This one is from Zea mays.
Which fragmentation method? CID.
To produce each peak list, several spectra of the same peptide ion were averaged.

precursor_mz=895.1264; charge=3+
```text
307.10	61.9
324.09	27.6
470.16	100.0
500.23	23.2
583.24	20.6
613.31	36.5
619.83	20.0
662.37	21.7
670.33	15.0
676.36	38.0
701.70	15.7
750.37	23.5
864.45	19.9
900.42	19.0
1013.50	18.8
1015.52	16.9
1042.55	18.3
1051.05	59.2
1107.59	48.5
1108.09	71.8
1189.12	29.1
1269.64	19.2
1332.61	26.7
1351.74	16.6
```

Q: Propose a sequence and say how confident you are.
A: {"IEQELGTEIKPIPPQIDQAIYC(+57.02)Q": "99%"}

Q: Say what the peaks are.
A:
y3: 470.16
b20^2+i: 1108.09
y2: 307.10
b19^2: 1051.05
b20^2: 1107.59
b12^2: 676.36
b5: 613.31
b21^2: 1189.12
internal YC(+57.02): 324.09
y11: 1332.61
b4: 500.23
y4: 583.24
b11^2: 619.83
b8: 900.42
b9: 1013.50
b19-NH3^2: 1042.55
b18^2: 1015.52
b12: 1351.74
b6: 670.33

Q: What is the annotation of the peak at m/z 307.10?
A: The ion observed at m/z 307.10 is y2. It represents the last 2 residues (CQ), charge 1+.

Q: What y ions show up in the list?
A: y2, y3, y4 and y11.

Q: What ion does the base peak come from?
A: At m/z 470.16: y3, corresponding to the last 3 residues (YCQ), charge 1+.

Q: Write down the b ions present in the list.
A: b4, b5, b6, b8, b9, b11, b12, b18, b19, b20 and b21.